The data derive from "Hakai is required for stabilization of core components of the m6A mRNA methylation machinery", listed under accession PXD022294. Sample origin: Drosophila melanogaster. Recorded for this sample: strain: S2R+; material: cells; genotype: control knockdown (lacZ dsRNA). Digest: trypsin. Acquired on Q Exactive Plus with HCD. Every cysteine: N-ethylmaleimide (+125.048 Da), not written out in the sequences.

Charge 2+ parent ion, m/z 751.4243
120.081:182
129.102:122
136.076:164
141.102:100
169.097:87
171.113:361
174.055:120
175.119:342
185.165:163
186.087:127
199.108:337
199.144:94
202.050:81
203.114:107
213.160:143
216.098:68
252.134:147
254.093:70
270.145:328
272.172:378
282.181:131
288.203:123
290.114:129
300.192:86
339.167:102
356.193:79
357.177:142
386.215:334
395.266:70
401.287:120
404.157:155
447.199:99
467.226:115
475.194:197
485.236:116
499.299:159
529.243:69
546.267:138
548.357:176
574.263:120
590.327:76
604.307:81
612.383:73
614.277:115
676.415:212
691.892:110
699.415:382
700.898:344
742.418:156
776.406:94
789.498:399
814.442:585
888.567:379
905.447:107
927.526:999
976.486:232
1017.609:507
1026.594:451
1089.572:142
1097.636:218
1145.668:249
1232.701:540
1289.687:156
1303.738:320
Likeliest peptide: TPASQEVLQFLIR, 99%
PTMs: none
Calculated mass: 1500.8300 Da
Intensity explained: 49%
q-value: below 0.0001
Source protein: tRNA (32-2'-O)-methyltransferase regulator THADA (THADA, Q9VWB9)
Residues: 638-650
Organism: Drosophila melanogaster
Order not fixed by the main ion series: none
Fragment matches: 120.08 Imm-F; 141.10 PA-CO internal; 169.10 PA internal; 171.11 a2; 175.12 y1; 185.17 VL-CO internal; 199.11 b2; 213.16 VL internal; 216.10 SQ internal; 252.13 b3-H2O; 270.15 b3; 288.20 y2; 339.17 b4-H2O; 357.18 b4; 401.29 y3; 467.23 b5-H2O; 485.24 b5; 548.36 y4; 614.28 b6; 676.42 y5; 691.89 y12-H2O 2+; 700.90 y12 2+; 742.42 prec-H2O 2+; 789.50 y6; 888.57 y7; 1017.61 y8; 1145.67 y9; 1232.70 y10; 1303.74 y11